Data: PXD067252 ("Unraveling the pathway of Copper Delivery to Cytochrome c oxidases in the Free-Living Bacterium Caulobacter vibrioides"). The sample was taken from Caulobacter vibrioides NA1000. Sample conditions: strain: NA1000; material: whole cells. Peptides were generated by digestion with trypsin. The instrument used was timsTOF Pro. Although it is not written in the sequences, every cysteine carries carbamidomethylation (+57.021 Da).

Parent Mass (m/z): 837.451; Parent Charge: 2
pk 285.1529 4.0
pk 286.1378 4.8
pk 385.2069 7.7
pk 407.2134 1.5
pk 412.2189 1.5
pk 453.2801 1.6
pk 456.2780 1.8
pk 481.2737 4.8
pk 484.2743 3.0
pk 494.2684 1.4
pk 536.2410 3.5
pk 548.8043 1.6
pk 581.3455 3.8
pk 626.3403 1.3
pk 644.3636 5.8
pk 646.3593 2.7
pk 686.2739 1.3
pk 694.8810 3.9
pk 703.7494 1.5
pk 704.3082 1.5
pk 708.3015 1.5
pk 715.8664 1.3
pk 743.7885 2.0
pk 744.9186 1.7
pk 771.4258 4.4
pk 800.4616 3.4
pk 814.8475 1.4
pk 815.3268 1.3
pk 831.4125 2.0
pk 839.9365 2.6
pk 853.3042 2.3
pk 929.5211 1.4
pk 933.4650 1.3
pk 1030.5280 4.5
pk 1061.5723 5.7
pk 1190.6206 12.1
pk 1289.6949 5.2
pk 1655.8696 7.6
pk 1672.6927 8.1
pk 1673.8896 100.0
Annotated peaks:
1673.8896	parent
1190.6206	y_10
385.2069	b_4
644.3636	y_6
1061.5723	y_9
1289.6949	y_11
286.1378	b_3
1030.5280	b_9
694.8810	y_12 2+
800.4616	y_7
484.2743	b_5
456.2780	a_5
929.5211	y_8-H2O
626.3403	y_6-H2O
Sequence: ADVVVENFRPGTLEK (highly likely)
Theoretical neutral mass: 1672.8784 Da
Share of listed intensity explained: 70%
Backbone bonds with an ion: 6 of 14
Protein match: CoA-transferase family III protein (CCNA_03677, A0A0H3CE04)
Location: 95-109
Taxon: Caulobacter vibrioides